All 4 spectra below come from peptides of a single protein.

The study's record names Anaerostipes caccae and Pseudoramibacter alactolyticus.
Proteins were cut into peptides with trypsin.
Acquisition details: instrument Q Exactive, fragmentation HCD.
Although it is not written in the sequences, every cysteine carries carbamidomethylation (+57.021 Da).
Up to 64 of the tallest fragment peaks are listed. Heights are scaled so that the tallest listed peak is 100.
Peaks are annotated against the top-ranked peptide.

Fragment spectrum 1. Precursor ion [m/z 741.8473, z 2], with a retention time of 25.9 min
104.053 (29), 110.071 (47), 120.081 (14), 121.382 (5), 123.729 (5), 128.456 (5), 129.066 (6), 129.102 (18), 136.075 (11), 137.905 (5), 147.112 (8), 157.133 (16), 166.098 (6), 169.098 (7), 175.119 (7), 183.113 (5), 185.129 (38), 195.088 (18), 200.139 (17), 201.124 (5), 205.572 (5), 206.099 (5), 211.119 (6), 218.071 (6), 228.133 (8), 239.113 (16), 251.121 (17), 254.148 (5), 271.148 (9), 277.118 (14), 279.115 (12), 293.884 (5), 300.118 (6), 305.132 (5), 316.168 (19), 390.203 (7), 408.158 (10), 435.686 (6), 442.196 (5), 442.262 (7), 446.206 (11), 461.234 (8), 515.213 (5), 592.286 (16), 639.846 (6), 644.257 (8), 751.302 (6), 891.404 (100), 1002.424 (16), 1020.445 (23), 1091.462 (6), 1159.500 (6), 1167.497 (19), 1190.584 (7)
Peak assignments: 147.112 -> y(1) +K, 446.206 -> y(8)++, 1020.445 -> y(9) +E, 185.129 -> b(2) +LA, 316.168 -> b(3) +M, 592.286 -> b(5) +FE, 891.404 -> b(8) +PSD, 129.102 -> y(1)-H2O, 1002.424 -> y(9)-H2O, 157.133 -> a(2), 251.121 -> int MF-CO, 277.118 -> int FE, 279.115 -> int MF, 300.118 -> int PSD, 408.158 -> int MFE, 515.213 -> int PSDSQ, 104.053 -> Imm-M, 120.081 -> Imm-F
Peptide matches:
1. LAMFEPSDSQETK (high, 99%)

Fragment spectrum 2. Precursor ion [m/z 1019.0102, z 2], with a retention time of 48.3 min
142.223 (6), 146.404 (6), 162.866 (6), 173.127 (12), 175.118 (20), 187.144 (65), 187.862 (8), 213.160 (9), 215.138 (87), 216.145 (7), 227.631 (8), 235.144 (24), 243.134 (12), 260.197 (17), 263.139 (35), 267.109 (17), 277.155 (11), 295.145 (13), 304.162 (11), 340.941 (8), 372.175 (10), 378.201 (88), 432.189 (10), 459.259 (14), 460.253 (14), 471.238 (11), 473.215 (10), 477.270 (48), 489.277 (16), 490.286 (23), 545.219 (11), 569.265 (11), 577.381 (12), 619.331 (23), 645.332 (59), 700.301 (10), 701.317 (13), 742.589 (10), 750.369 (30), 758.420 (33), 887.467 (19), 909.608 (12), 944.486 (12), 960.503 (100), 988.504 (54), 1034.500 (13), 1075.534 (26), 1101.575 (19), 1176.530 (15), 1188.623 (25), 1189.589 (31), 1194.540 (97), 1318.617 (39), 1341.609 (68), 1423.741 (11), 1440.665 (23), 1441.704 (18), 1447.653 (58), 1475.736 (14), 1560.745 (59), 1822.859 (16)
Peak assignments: 260.197 -> y(2) +IK, 490.286 -> y(4) +TE, 619.331 -> y(5) +E, 750.369 -> y(6) +M, 960.503 -> y(8) +PI, 1075.534 -> y(9) +D, 1318.617 -> y(11) +EN, 1447.653 -> y(12) +E, 1560.745 -> y(13) +L, 1822.859 -> y(15) +YV, 215.138 -> b(2) +TI, 378.201 -> b(3) +Y, 477.270 -> b(4) +V, 459.259 -> b(4)-H2O, 187.144 -> a(2), 213.160 -> int VL, 235.144 -> int YV-CO, 243.134 -> int LE, 263.139 -> int YV, 277.155 -> int IY, 372.175 -> int LEE, 701.317 -> int PIMETE
Peptide matches:
1. TIYVLEENDPIMETEIK (high, 99%)

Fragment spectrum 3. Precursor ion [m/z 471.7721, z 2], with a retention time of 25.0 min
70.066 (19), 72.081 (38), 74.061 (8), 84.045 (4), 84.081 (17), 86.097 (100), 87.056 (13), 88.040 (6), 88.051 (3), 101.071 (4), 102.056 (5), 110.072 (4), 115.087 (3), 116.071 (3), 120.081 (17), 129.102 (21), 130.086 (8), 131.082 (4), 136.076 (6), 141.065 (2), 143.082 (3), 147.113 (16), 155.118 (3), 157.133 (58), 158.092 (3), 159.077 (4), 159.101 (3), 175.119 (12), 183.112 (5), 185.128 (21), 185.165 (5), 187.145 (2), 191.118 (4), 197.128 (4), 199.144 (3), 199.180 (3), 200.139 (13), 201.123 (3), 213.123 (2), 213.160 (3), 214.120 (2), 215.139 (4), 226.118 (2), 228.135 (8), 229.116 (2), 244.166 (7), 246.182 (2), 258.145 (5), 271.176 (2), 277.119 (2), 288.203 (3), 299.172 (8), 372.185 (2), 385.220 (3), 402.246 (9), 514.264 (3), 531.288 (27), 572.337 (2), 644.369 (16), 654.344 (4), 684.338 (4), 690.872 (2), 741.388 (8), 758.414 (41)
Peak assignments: 175.119 -> y(1) +R, 288.203 -> y(2) +I, 402.246 -> y(3) +N, 531.288 -> y(4) +E, 644.369 -> y(5) +I, 758.414 -> y(6) +N, 185.128 -> b(2) +AL, 299.172 -> b(3) +N, 158.092 -> y(1)-NH3, 385.220 -> y(3)-NH3, 514.264 -> y(4)-NH3, 741.388 -> y(6)-NH3, 157.133 -> a(2), 271.176 -> a(3), 200.139 -> int LN-CO, 228.135 -> int LN, 84.045 -> Imm-E-H2O, 86.097 -> Imm-L/I, 87.056 -> Imm-N, 102.056 -> Imm-E
Peptide matches:
1. ALNIENIR (high, 99%)

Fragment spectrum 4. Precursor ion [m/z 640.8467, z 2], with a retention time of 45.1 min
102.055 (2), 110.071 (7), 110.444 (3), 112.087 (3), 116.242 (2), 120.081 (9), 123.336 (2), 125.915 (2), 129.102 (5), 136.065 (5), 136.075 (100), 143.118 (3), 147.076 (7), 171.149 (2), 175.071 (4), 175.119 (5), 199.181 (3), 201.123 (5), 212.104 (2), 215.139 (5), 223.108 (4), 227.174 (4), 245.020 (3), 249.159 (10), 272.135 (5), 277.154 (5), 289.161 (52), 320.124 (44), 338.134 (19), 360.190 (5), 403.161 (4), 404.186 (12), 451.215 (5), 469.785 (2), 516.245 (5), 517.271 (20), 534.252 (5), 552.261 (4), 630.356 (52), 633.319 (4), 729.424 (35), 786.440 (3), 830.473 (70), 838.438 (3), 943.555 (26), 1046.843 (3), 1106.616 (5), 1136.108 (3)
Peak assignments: 175.119 -> y(1) +R, 289.161 -> y(2) +N, 404.186 -> y(3) +D, 517.271 -> y(4) +L, 630.356 -> y(5) +I, 729.424 -> y(6) +V, 830.473 -> y(7) +T, 943.555 -> y(8) +L, 1106.616 -> y(9) +Y, 175.071 -> b(2) +SS, 338.134 -> b(3) +Y, 451.215 -> b(4) +L, 552.261 -> b(5) +T, 272.135 -> y(2)-NH3, 320.124 -> b(3)-H2O, 534.252 -> b(5)-H2O, 633.319 -> b(6)-H2O, 147.076 -> a(2), 199.181 -> int IL-CO, 201.123 -> int TV, 215.139 -> int LT, 227.174 -> int IL, 249.159 -> int YL-CO, 277.154 -> int YL, 112.087 -> Imm-R-NH3, 136.075 -> Imm-Y
Peptide matches:
1. SSYLTVILDNR (high, 99%)

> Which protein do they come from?
Indolepyruvate oxidoreductase subunit IorA (iorA, E6MF40, Pseudoramibacter alactolyticus).

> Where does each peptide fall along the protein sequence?
LAMFEPSDSQETK (125-137), TIYVLEENDPIMETEIK (274-290), SSYLTVILDNR (432-442), ALNIENIR (475-482).

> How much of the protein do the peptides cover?
A total of 49 of 591 residues (8%).